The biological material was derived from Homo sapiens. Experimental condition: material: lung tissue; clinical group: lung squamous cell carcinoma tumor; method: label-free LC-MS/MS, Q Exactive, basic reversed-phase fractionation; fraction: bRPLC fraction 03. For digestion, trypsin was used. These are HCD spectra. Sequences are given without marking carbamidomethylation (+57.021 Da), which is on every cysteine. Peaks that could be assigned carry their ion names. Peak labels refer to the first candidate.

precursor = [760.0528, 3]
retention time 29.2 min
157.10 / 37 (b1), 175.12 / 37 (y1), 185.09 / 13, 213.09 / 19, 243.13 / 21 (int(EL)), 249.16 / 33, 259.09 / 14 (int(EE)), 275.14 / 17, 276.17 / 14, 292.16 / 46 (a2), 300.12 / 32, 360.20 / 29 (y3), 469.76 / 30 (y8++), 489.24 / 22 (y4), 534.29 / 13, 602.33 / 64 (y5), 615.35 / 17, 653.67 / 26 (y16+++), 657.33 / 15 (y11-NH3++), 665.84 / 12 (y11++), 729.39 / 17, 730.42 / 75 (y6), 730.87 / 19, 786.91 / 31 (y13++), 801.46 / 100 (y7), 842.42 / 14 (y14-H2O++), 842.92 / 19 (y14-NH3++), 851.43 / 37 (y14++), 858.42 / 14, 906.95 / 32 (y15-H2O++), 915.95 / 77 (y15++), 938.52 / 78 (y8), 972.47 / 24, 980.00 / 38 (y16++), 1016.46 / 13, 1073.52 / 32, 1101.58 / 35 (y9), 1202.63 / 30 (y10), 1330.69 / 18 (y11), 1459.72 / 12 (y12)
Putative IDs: {"(+43.01)-LYKEELEQTYHAKLENAR": "99%"}
Modified residues: carbamylation on the N-terminus
Chemical formula: C100H156N28O33
Share of listed intensity explained: 77%
From protein: Lamin-B1 (LMNB1, P20700)
Position in protein: 259-276
Taxon: Homo sapiens
Precursor neutral mass: 2277.137 Da
Stretches of unproven order: N16-A17